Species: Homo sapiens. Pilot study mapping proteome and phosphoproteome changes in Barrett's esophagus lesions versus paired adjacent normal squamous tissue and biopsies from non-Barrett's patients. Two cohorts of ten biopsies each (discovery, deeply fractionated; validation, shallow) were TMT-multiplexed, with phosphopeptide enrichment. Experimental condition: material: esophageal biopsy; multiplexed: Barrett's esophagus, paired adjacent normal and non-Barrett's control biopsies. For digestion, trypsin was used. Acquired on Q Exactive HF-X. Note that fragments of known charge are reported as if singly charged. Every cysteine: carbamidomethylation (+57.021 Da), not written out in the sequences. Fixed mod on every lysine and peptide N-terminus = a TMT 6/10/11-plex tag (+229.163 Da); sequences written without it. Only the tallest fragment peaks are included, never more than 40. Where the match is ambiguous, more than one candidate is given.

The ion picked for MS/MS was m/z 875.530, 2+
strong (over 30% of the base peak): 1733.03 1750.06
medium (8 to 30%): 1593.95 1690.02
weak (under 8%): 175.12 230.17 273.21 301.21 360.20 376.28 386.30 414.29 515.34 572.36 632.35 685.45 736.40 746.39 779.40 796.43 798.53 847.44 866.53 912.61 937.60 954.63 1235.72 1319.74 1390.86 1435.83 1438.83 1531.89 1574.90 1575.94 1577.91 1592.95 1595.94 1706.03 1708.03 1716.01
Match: AITGILRPPLEQGR
Reliability: very high, 99%
Cleavages seen: 9 of 13
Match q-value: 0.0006
From protein: Periplakin (PPL, O60437)
Order not fixed by the main ion series: P8-E11, Q12-G13
Fragment matches: 1750.06: precursor, 796.43: y7, 301.21: b1, 230.17: intact tag, 360.20: y3, 175.12: y1, 1390.86: b11, 414.29: b2, 937.60: b7-17, 954.63: b7, 685.45: b5, 866.53: precursor-18(2+), 572.36: b4, 515.34: b3, 779.40: y7-17, 1319.74: y12-17, 798.53: b6, 273.21: a1, 386.30: a2, 1235.72: y11, 1575.94: b13